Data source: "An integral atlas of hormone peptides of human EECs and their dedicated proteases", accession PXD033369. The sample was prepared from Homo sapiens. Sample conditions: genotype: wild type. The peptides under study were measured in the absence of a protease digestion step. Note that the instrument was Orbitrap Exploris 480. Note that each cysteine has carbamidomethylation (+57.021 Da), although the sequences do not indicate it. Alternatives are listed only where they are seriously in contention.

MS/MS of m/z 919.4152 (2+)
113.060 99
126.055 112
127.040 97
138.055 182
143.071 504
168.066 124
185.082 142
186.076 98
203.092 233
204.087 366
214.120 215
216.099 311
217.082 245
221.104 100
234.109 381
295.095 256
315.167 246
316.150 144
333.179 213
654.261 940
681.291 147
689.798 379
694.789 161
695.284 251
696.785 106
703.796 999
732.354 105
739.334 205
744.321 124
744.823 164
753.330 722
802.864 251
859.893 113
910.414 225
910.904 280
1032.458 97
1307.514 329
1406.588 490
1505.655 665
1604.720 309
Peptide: LCRQSSGENCDVVVNT, 90%
Mods: only the fixed ones | Elemental formula: C71H120N24O29S2 | Calculated monoisotopic mass: 1836.8094 Da | Mass error: +3.5 ppm | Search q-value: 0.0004 | From protein: Polymeric immunoglobulin receptor (PIGR, P01833)
Interpreted peaks:
214.120	internal VN
216.099	y_2-18
217.082	y_2-17
234.109	y_2
315.167	y_3-18
316.150	y_3-17
333.179	y_3
654.261	b_11^2
694.789	b_12-18^2
695.284	b_12-17^2
703.796	b_12^2
732.354	b_6
744.321	b_13-18^2
744.823	b_13-17^2
753.330	b_13^2
802.864	b_14^2
859.893	b_15^2
910.414	parent-18^2
910.904	parent-17^2
1032.458	b_9
1307.514	b_11
1406.588	b_12
1505.655	b_13
1604.720	b_14